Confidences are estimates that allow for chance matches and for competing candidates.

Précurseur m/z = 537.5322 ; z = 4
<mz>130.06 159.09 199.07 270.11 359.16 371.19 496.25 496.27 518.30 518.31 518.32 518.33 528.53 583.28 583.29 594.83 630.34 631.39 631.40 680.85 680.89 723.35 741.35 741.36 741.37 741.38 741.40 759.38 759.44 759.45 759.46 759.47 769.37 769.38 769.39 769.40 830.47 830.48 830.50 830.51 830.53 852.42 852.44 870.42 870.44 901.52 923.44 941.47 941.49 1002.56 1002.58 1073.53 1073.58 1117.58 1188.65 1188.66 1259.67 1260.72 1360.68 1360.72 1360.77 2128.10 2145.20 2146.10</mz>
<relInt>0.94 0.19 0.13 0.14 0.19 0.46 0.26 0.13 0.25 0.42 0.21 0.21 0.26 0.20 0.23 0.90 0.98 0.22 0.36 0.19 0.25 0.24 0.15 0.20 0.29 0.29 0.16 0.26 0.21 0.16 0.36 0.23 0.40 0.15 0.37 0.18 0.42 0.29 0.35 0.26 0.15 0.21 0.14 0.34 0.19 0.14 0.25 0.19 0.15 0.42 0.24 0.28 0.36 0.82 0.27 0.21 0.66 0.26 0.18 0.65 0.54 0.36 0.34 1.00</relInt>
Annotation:
y4 518.33
y5 +I 631.40
y6 +Q 759.47
y7 +A 830.53
y8 +A 901.52
y9 +T 1002.58
y10 +D 1117.58
y11 +A 1188.66
y11^2 594.83
y12 +A 1259.67
y12^2 630.34
y13 +T 1360.77
y13^2 680.89
b4-H2O 496.25
b5-H2O 583.28
b6-H2O 769.37
b7-H2O 870.42
b8-H2O 941.47
imm(W) 159.09
Proposed sequence: EDLRSWTAADTAAQISKRK
Reliability: 0.90
Mods: none | Chemical formula: C91H151N29O31 | Calculated mass: 2146.1131 Da | Error: -6.2 ppm | Bond coverage: 10 of 18 | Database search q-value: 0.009 | Protein match: HLA class I histocompatibility antigen, alpha chain G (HLA-G, P17693) | Protein's organism: Homo sapiens | Stretches of unproven order: E1-W6, S16-K19

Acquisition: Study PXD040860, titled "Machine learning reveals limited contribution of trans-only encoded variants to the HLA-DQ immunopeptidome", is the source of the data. The sample under study is from Homo sapiens. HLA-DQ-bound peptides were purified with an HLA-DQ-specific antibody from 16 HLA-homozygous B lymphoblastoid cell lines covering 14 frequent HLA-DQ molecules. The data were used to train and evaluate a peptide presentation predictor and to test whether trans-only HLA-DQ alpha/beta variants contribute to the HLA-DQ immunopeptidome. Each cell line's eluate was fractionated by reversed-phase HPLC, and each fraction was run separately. The sample: run type: fraction series; strain: IHW09075; material: HLA-homozygous B lymphoblastoid cells; medium: RPMI with 15% fetal bovine serum and sodium pyruvate; extract: HLA-DQ-bound peptides (SPVL3 antibody affinity eluate); fraction: RP-HPLC fraction 20. There was no protease digestion in this experiment. Spectra from TripleTOF 5600.